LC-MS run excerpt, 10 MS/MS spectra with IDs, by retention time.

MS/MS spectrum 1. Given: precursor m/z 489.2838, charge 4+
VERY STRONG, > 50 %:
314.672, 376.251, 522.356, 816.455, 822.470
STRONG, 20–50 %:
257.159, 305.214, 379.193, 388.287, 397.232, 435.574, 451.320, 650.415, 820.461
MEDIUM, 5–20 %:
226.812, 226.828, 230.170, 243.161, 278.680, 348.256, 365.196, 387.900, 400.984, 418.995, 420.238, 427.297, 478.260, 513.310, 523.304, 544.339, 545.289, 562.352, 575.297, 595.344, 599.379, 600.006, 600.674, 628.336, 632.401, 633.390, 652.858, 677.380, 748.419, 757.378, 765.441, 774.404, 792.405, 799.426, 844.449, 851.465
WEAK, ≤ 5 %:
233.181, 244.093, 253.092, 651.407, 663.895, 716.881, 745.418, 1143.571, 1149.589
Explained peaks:
ion	m/z
internal-N(deam)Q	244.093
internal-HD	253.092
b2^2+	257.159
whole tag	305.214
b3^2+	314.672
a1	348.256
b1	376.251
b4^2+	379.193
b5^3+	397.232
b6^3+	435.574
y1	451.320
b7^3+	478.260
b2	513.310
y2	522.356
internal-EK(tmtpro)-H2O	544.339
internal-EK(tmtpro)	562.352
b5^2+	595.344
y5^2+	599.379
b3	628.336
y3-H2O	632.401
y3-NH3	633.390
y3	650.415
b6^2+	652.858
y6^2+	663.895
internal-DEK(tmtpro)	677.380
b7^2+	716.881
y4-NH3	748.419
b4	757.378
y4	765.441
internal-DEK(tmtpro)N(deam)	792.405
Candidate: (tmtpro)-AHDEK(tmtpro)N(deam)QAK(tmtpro)
Reliability: almost certain, 99%
Next best: none
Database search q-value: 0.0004; Measured neutral mass: 1953.106 Da

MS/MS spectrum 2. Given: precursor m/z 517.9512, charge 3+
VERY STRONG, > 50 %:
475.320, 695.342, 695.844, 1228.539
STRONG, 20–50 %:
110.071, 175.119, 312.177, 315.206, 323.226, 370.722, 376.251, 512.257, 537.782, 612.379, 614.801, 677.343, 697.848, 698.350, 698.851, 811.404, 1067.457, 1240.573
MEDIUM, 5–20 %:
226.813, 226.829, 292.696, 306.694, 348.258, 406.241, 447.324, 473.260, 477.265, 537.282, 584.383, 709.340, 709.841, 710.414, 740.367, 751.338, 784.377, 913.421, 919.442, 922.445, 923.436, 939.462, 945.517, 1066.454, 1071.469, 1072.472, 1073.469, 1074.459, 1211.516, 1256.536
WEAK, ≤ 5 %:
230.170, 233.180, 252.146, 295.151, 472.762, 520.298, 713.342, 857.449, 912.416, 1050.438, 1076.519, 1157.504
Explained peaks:
ion	m/z
imm. H	110.071
y1	175.119
y2-NH3	295.151
b3^2+	306.694
y2	312.177
a1	348.258
b4^2+	370.722
b1	376.251
b5^2+	406.241
a2	447.324
b2	475.320
y4	512.257
b7^2+	520.298
a3	584.383
b3	612.379
y6	740.367
y7	811.404
y8-NH3	922.445
y8	939.462
y9	1076.519
Candidate: (tmtpro)-AVHQALDAEHR at M+1
Reliability: almost certain, 99%
Next best: none
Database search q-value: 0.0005; Measured neutral mass: 1550.832 Da (M+1 peak)

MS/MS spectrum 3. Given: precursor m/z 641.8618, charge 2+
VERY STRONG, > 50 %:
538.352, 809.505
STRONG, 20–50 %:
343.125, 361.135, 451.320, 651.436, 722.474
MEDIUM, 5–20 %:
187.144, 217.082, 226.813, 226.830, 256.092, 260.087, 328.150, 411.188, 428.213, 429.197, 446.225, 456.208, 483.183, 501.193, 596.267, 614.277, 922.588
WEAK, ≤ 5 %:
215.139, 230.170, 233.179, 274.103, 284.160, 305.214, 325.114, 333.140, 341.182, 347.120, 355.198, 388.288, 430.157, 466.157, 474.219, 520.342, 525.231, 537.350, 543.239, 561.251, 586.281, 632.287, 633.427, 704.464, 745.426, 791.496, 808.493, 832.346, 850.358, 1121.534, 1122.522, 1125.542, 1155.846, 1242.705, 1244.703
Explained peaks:
ion	m/z
internal-TL-CO	187.144
internal-TL	215.139
internal-DT	217.082
internal-GDT-H2O	256.092
b3	260.087
internal-GDT	274.103
whole tag	305.214
a4	333.140
b4-H2O	343.125
b4	361.135
a5	446.225
y1	451.320
b5-H2O	456.208
b5	474.219
y2-H2O	520.342
y2	538.352
b6-H2O	543.239
b6	561.251
b7-H2O	614.277
b7	632.287
y3-H2O	633.427
y3	651.436
y4-H2O	704.464
y4	722.474
y5-H2O	791.496
y5	809.505
y6	922.588
Candidate: SGDTLSAISK(tmtpro)
Reliability: almost certain, 99%
Next best: none
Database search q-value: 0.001; Measured neutral mass: 1281.709 Da

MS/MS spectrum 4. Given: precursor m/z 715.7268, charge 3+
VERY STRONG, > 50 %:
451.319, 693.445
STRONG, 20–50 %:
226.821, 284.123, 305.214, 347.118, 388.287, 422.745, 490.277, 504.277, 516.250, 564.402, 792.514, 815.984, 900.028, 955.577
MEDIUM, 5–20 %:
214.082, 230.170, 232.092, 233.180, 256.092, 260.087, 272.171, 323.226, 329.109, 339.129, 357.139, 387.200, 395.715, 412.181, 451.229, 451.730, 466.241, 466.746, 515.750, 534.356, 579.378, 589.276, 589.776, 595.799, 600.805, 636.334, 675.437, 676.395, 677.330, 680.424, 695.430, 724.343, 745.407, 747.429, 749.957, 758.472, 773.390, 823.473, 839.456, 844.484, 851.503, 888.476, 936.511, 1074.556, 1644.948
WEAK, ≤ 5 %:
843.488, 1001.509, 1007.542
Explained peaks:
ion	m/z
b3-H2O	214.082
b3	232.092
internal-SGD	260.087
internal-DPA	284.123
whole tag	305.214
b4-H2O	329.109
b4	347.118
internal-SGDP	357.139
internal-PADQ	412.181
y1	451.319
y2	564.402
b9^2+	595.799
y3-H2O	675.437
internal-DQK(tmtpro)	676.395
b10^2+	677.330
y3	693.445
internal-ADQK(tmtpro)	747.429
y7-NH3^2+	749.957
y7^2+	758.472
y4	792.514
y8^2+	815.984
internal-DQK(tmtpro)Y	839.456
internal-PADQK(tmtpro)	844.484
y9^2+	851.503
y10^2+	900.028
y5	955.577
internal-PADQK(tmtpro)Y	1007.542
Candidate: SSGDPADQK(tmtpro)YVELK(tmtpro)
Reliability: almost certain, 99%
Next best: none
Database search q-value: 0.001; Measured neutral mass: 2144.159 Da

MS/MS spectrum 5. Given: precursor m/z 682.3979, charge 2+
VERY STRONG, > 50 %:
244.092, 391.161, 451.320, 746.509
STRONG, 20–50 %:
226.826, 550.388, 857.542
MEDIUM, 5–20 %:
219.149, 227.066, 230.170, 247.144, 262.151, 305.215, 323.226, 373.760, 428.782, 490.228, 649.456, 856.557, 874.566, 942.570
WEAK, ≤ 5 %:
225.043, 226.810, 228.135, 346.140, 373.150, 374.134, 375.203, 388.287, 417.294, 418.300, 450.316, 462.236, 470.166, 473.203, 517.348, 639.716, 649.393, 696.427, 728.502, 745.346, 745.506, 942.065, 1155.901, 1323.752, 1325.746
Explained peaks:
ion	m/z
internal-FV-CO	219.149
b2-NH3	227.066
internal-VQ	228.135
b2	244.092
internal-FV	247.144
whole tag	305.215
b3-H2O	373.150
y4^2+	373.760
b3-NH3	374.134
internal-QFV	375.203
b3	391.161
y1	451.320
a4	462.236
b4-NH3	473.203
b4	490.228
y2	550.388
y3	649.456
y4-H2O	728.502
y4	746.509
y5-NH3	857.542
y5	874.566
Candidate: DQFVQPVVK(tmtpro)
Reliability: almost certain, 99%
Next best: none
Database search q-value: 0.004; Measured neutral mass: 1362.781 Da

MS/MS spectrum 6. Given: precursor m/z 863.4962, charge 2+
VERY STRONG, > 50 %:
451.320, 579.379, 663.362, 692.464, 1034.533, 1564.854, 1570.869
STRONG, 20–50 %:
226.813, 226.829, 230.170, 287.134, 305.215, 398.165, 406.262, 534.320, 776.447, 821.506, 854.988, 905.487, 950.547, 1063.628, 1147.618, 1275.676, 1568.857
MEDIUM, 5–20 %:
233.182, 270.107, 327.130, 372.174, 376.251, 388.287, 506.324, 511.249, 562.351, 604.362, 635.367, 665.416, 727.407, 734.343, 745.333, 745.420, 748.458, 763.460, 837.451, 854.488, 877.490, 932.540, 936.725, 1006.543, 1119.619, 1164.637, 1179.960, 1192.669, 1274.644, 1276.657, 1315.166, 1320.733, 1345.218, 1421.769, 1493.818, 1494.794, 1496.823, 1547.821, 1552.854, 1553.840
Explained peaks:
ion	m/z
whole tag	305.215
internal-Q(deam)IE	372.174
b1	406.262
y1	451.320
a2	506.324
b2	534.320
y2-NH3	562.351
y2	579.379
a3	635.367
b3	663.362
y3	692.464
b4	776.447
y4	821.506
precursor-H2O^2+	854.488
precursor-NH3^2+	854.988
a5	877.490
b5	905.487
y5-H2O	932.540
y5	950.547
a6	1006.543
b6	1034.533
y6	1063.628
a7	1119.619
b7	1147.618
y7	1192.669
b8	1275.676
y8	1320.733
Candidate: (tmtpro)-TQQ(deam)IEELQK(tmtpro)
Reliability: almost certain, 99%
Next best: none
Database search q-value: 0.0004; Measured neutral mass: 1724.978 Da

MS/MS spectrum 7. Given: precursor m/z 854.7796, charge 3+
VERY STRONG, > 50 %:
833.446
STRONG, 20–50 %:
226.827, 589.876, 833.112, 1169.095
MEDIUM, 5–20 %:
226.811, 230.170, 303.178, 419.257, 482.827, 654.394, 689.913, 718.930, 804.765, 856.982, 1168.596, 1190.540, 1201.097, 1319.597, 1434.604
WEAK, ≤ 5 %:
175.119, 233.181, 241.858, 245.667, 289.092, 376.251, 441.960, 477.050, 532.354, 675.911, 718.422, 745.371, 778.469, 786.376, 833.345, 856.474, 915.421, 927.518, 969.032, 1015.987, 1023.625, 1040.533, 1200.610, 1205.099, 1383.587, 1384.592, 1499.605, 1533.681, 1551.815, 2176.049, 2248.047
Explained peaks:
ion	m/z
y1	175.119
y2	303.178
b1	419.257
b3^2+	482.827
b4^2+	532.354
b5^2+	589.876
b6^2+	654.394
b7^2+	689.913
b8^2+	718.422
b8^2+ isotope	718.930
y7-CH4SO	786.376
precursor-CH4SO^3+	833.112
y7-NH3	833.345
precursor-CH4SO^3+ isotope	833.446
b10^2+	856.474
b10^2+ isotope	856.982
y8-CH4SO	915.421
b12^2+	927.518
y11-CH4SO	1190.540
y12	1383.587
y12 isotope	1384.592
y14-CH4SO	1533.681
Candidate: (tmtpro)-NIK(tmtpro)VDEAGFEAAM(ox)EEQR at M+1
Reliability: almost certain, 99%
Next best: none
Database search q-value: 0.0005; Measured neutral mass: 2561.317 Da (M+1 peak)

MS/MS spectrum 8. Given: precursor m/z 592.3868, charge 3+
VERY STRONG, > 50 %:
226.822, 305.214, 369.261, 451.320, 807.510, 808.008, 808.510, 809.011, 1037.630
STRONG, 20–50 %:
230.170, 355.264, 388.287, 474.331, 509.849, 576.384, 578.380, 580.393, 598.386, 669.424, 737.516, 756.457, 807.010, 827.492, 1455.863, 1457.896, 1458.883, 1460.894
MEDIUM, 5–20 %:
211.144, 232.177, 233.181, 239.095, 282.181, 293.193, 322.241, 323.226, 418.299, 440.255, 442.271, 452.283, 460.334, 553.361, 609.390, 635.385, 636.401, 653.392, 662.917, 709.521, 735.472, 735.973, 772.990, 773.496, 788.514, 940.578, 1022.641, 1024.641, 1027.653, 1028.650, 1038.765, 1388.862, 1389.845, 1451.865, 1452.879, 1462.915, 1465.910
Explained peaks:
ion	m/z
internal-PLA	282.181
whole tag	305.214
b1^2+	369.261
y1	451.320
b3^2+	474.331
b4^2+	509.849
b5^2+	553.361
y2	598.386
y3	669.424
a1	709.521
b1	737.516
y4	756.457
y5	827.492
y6	940.578
y7	1037.630
Candidate: (tmtpro)-K(tmtpro)PLASAFK(tmtpro) at M+1
Reliability: almost certain, 99%
Next best: none
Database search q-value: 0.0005; Measured neutral mass: 1774.139 Da (M+1 peak)

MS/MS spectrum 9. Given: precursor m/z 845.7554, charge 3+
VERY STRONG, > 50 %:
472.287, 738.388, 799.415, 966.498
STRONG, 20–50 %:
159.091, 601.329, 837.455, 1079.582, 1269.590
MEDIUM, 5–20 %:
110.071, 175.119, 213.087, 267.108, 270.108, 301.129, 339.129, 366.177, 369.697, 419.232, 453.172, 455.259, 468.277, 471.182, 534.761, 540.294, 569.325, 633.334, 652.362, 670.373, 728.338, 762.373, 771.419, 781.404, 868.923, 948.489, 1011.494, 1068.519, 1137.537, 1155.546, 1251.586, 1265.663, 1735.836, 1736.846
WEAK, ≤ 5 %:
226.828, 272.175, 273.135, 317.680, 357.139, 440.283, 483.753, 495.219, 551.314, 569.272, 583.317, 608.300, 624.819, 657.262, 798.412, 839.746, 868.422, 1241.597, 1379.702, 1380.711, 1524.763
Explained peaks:
ion	m/z
imm. H	110.071
imm. W	159.091
y1	175.119
internal-PD	213.087
internal-HE	267.108
internal-PDG	270.108
internal-NW-CO	273.135
internal-NW	301.129
internal-PDGS	357.139
internal-EVH	366.177
y6^2+	369.697
y7^2+	419.232
a1	440.283
y4-NH3	455.259
b1	468.277
internal-PDGSN	471.182
y4	472.287
y8^2+	483.753
internal-EVHE	495.219
y9^2+	540.294
b2-H2O	551.314
b2	569.325
y5-H2O	583.317
y5	601.329
y10-NH3^2+	624.819
y10^2+	633.334
b3-H2O	652.362
internal-PDGSNW	657.262
b3	670.373
y6	738.388
a4	771.419
b4-H2O	781.404
b4	799.415
y7	837.455
precursor-NH3^3+	839.746
y15^2+	868.422
y15^2+ isotope	868.923
y8-H2O	948.489
y8	966.498
b6	1011.494
b7	1068.519
y9	1079.582
b8-H2O	1137.537
b8	1155.546
a9	1241.597
b9-H2O	1251.586
y10	1265.663
b9	1269.590
y11	1379.702
y11 isotope	1380.711
y15	1735.836
y15 isotope	1736.846
Candidate: (tmtpro)-YTTEPDGSNWLEVHEPLSR at M+1
Reliability: almost certain, 99%
Next best: none
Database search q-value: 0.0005; Measured neutral mass: 2534.244 Da (M+1 peak)

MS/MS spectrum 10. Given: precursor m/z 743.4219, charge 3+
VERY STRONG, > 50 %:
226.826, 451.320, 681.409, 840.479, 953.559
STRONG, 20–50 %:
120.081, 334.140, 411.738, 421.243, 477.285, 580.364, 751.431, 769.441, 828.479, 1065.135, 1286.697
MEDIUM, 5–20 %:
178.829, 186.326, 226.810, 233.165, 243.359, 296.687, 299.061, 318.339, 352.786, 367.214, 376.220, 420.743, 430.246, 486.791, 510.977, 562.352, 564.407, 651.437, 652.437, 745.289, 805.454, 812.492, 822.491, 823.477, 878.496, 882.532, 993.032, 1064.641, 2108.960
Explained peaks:
ion	m/z
imm. F	120.081
internal-FAD	334.140
y1	451.320
y2-H2O	562.352
y2	580.364
y3	681.409
b4-H2O	751.431
b4	769.441
y4	828.479
b5	840.479
b6	953.559
b9	1286.697
Candidate: (tmtpro)-YLSTALFADLFTEK(tmtpro) at M+1
Reliability: almost certain, 99%
Next best: none
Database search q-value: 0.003; Measured neutral mass: 2227.244 Da (M+1 peak)

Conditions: Protease used: trypsin. The data come from Orbitrap Fusion Lumos.